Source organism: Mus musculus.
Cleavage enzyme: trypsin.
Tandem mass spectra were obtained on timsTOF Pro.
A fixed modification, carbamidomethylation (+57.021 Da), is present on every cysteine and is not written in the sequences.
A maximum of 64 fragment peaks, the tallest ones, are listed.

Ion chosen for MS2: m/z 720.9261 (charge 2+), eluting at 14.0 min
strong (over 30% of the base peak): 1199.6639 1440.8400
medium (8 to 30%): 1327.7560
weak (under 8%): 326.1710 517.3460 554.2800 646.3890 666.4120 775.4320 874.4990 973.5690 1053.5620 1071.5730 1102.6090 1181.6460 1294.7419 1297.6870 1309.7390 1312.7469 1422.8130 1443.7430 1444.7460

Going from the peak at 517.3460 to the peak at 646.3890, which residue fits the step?
Between the peaks lies a gap of 129.0430, matching glutamate (E), for which the residue mass is 129.0426.

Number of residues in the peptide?
12 residues in total.

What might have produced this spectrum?
LKPEVVEELTRK (confidence 99%)

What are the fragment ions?
1440.84	precursor
1199.66	y10
1327.76	y11
874.50	y7
775.43	y6
973.57	y8
1102.61	y9
646.39	y5
1181.65	y10-H2O
1294.74	b11
1309.74	y11-H2O
517.35	y4
554.28	internal PEVVE
326.17	internal PEV

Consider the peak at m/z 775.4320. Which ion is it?
m/z 775.4320 is identified as y6, representing the last 6 residues (EELTRK), charge 1+.

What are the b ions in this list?
b11.

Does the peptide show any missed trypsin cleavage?
1 found, after R11.

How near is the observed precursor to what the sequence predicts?
The error is +2.0 ppm, given a calculated m/z of 720.9247.